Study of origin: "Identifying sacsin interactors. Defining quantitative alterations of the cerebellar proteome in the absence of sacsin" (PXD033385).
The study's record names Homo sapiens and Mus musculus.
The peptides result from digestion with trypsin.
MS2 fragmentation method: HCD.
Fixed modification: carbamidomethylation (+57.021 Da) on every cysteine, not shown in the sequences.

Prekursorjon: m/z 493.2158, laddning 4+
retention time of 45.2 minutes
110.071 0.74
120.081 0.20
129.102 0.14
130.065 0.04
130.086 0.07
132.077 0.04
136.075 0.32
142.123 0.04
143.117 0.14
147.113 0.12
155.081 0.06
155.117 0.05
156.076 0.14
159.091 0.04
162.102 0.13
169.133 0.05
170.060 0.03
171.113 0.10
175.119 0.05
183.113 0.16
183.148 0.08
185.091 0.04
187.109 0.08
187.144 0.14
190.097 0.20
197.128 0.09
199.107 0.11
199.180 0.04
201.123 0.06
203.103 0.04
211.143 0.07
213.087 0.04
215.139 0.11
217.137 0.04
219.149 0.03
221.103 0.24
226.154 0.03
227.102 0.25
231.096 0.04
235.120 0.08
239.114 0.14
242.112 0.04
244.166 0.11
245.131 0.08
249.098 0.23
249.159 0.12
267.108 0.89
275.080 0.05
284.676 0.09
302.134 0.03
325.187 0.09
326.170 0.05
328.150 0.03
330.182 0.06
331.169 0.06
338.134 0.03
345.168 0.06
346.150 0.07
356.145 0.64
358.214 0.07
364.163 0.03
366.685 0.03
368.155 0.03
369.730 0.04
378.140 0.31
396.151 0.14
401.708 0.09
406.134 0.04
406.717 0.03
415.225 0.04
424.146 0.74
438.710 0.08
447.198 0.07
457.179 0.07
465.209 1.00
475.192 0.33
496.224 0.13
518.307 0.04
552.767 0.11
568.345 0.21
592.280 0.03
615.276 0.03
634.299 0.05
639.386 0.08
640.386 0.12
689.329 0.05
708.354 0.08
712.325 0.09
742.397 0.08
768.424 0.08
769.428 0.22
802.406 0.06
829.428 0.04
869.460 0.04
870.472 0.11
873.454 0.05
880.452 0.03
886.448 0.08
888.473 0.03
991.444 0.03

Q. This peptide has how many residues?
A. 14 residues.

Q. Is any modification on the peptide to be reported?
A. Nope.

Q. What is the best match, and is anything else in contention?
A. NCWQNYLDFHRCEK
Assignment confidence: 99%

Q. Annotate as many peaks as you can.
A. 147.113 y1+ +K | 592.280 y4+ +RCE | 438.710 y6++ +FH | 991.444 y7+ +D | 496.224 y7++ | 552.767 y8++ +L | 634.299 y9++ +Y | 275.080 b2+ +NC | 129.102 y1-H2O+ | 130.086 y1-NH3+ | 712.325 y5-NH3+ | 110.071 Imm-H | 120.081 Imm-F | 136.075 Imm-Y | 159.091 Imm-W

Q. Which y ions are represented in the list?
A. y1, y4, y6, y7, y8 and y9.